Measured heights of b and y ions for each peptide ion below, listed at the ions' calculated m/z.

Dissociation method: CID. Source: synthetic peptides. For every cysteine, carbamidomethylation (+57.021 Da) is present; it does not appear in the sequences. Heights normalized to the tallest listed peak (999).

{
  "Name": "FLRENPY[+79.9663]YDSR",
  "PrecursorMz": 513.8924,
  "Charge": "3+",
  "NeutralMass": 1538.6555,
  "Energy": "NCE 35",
  "peak_mz": [440.665, 500.718, 660.346, 640.259, 540.241, 497.687, 262.151, 639.763, 379.203, 377.178, 582.250, 175.119, 546.303, 696.801, 783.271, 417.261, 562.208, 880.324, 270.624, 273.655, 330.677, 683.279, 392.139, 757.399, 261.160, 1000.429],
  "rel_int": [999, 490, 410, 350, 330, 290, 270, 150, 100, 90, 60, 50, 50, 50, 50, 40, 40, 40, 30, 30, 30, 30, 20, 20, 10, 10],
  "label": ["y6++", "b7++", "b5", "y9++", "y4", "y7++", "y2", "b9++", "b6++", "y3", "b8++", "y1", "b4", "y10++", "y5", "b3", "y8++", "y6", "y4++", "b4++", "b5++", "b10++", "y5++", "b6", "b2", "b7"]
}

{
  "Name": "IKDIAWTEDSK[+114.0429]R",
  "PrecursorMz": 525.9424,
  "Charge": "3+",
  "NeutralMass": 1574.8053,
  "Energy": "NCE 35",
  "peak_mz": [667.820, 619.316, 425.207, 748.358, 731.868, 504.289, 727.414, 849.406, 470.297, 518.246, 553.765, 541.334, 610.307, 479.256, 242.186, 580.285, 417.257, 828.461, 364.211, 252.648, 414.734, 310.162, 374.683, 175.119, 357.213, 701.354, 536.769, 957.504, 1035.485, 1072.531, 271.171, 1106.522],
  "rel_int": [999, 769, 529, 509, 480, 350, 330, 270, 250, 210, 170, 160, 160, 150, 140, 140, 130, 130, 110, 100, 100, 90, 90, 70, 70, 70, 50, 40, 40, 20, 10, 10],
  "label": ["y10++", "y4", "y6++", "y5", "y11++", "y3", "b6", "y6", "b4", "y7++", "y8++", "b5", "y9++", "b8++", "b2", "b10++", "y2", "b7", "b6++", "y3++", "b7++", "y4++", "y5++", "y1", "b3", "b11++", "b9++", "b8", "y7", "b9", "b5++", "y8"]
}

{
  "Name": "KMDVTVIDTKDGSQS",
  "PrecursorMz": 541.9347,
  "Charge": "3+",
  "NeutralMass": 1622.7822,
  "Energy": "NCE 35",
  "peak_mz": [759.877, 674.354, 394.223, 475.725, 837.358, 787.438, 502.260, 566.308, 652.332, 695.848, 419.183, 451.736, 493.189, 722.332, 525.259, 621.284, 575.286, 748.351, 902.465, 361.669, 474.238, 623.821, 950.443],
  "rel_int": [999, 630, 261, 217, 217, 152, 130, 130, 130, 130, 109, 109, 109, 109, 87, 87, 65, 65, 65, 43, 43, 43, 22],
  "label": ["b14++", "b6", "b7++", "y9++", "y8", "b7", "b9++", "b10++", "b12++", "b13++", "y8++", "b8++", "y5", "y7", "y10++", "y6", "b5", "y14++", "b8", "y7++", "b4", "b11++", "y9"]
}

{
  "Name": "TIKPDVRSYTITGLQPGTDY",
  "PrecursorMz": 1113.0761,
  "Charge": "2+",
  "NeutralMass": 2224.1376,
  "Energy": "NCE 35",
  "peak_mz": [1673.922, 552.230, 1022.539, 1545.864, 1006.010, 1274.710, 1670.838, 1882.918, 965.026, 837.465, 951.442, 555.314, 1060.579, 1375.758, 680.289, 1064.526, 810.483, 914.502, 941.963, 1161.626, 1415.669, 1432.779, 1571.770, 773.435, 850.394, 885.991, 897.515, 1062.552, 1785.865, 440.287, 455.177, 581.317, 654.382],
  "rel_int": [999, 609, 549, 300, 270, 230, 220, 190, 140, 110, 110, 90, 90, 80, 70, 50, 40, 40, 40, 40, 40, 40, 40, 20, 20, 20, 20, 20, 20, 10, 10, 10, 10],
  "label": ["b15", "y5", "b19++", "b14", "y18++", "b11", "y15", "y17", "b18++", "b15++", "y9", "b5", "b9", "b12", "y6", "y10", "b7", "b17++", "y17++", "b10", "y13", "b13", "y14", "b14++", "y8", "b16++", "b8", "y19++", "y16", "b4", "y4", "b10++", "b6"]
}

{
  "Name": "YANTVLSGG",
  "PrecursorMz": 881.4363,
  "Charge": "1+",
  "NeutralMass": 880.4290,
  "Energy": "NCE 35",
  "peak_mz": [662.351, 549.267, 749.383, 806.404, 432.245, 349.151, 647.336, 450.198, 718.373, 533.293, 333.177],
  "rel_int": [999, 965, 626, 593, 152, 119, 102, 68, 68, 34, 17],
  "label": ["b6", "b5", "b7", "b8", "y5", "b3", "y7", "b4", "y8", "y6", "y4"]
}

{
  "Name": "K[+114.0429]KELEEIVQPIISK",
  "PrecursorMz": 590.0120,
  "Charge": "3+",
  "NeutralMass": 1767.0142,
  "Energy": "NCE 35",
  "peak_mz": [492.772, 542.306, 557.366, 606.335, 784.493, 685.424, 767.946, 436.230, 871.452, 984.536, 392.750, 711.404, 742.409, 234.145, 371.708, 449.292, 513.813, 613.367, 897.577, 347.229, 811.462, 1083.604, 343.216, 371.240, 460.313, 578.335, 500.283, 654.862, 699.398, 763.445, 1026.619, 279.186],
  "rel_int": [999, 989, 909, 759, 619, 589, 420, 210, 210, 210, 170, 140, 130, 80, 60, 60, 60, 60, 60, 50, 50, 50, 40, 30, 30, 30, 20, 20, 20, 20, 20, 10],
  "label": ["b7++", "b8++", "y5", "b9++", "y7", "y6", "b12++", "b6++", "b6", "b7", "y7++", "b11++", "b5", "y2", "b5++", "y8++", "y9++", "b4", "y8", "y3", "b13++", "b8", "y6++", "b2", "y4", "y10++", "b3", "b10++", "y12++", "y13++", "y9", "y5++"]
}

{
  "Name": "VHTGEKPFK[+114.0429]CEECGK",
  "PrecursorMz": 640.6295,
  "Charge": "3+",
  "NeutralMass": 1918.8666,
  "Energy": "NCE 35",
  "peak_mz": [842.377, 634.774, 237.135, 791.853, 698.821, 782.281, 364.165, 887.388, 338.182, 622.250, 896.462, 493.208, 778.862, 1268.540, 569.804, 714.340, 1024.419, 512.713, 858.877],
  "rel_int": [999, 430, 320, 310, 120, 70, 60, 50, 40, 40, 40, 30, 30, 30, 20, 20, 20, 10, 10],
  "label": ["y13++", "y9++", "b2", "y12++", "y10++", "y6", "y3", "b14++", "b3", "y5", "b8", "y4", "b12++", "y9", "b9++", "b11++", "y7", "y7++", "b13++"]
}

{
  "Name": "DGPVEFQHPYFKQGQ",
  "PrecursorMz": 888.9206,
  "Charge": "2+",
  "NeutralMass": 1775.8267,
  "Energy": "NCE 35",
  "peak_mz": [831.407, 867.436, 910.405, 815.886, 787.375, 1004.495, 1317.590, 607.320, 802.896, 1170.521, 1445.685, 773.346, 1279.622, 460.251, 704.836, 723.346, 770.383, 1408.664, 498.219, 640.315, 645.288, 332.156, 369.177, 585.764, 1007.458, 1132.553, 1507.733],
  "rel_int": [999, 509, 300, 220, 200, 170, 140, 120, 120, 100, 100, 90, 90, 80, 80, 50, 50, 50, 40, 40, 40, 30, 20, 20, 20, 10, 10],
  "label": ["y14++", "y7", "b8", "b14++", "b13++", "y8", "b11", "y5", "y13++", "b10", "b12", "b7", "y10", "y4", "y11++", "b12++", "y6", "y11", "b5", "y10++", "b6", "y3", "b4", "b10++", "b9", "y9", "y12"]
}